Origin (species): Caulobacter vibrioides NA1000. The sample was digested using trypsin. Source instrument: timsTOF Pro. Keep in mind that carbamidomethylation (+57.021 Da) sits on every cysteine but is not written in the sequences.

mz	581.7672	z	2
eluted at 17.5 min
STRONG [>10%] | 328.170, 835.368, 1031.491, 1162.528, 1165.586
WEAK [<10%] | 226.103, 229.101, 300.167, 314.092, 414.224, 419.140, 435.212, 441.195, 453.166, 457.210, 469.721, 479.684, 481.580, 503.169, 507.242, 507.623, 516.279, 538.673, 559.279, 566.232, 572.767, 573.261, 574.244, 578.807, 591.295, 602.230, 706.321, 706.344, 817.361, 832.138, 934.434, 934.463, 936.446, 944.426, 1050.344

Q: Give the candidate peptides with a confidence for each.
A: MPVEDEEVSK
Confidence in the match: 99%
Other candidates: -

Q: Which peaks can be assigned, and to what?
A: 1162.53 = precursor, 1031.49 = y(9), 328.17 = b(3), 835.37 = y(7), 934.43 = y(8), 591.30 = y(5), 706.32 = y(6), 572.77 = precursor-H2O 2+, 573.26 = precursor-NH3 2+, 817.36 = y(7)-H2O, 457.21 = b(4), 229.10 = b(2), 441.20 = int(PVED), 507.24 = y(9)-H2O 2+

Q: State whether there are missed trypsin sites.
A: Count: 0.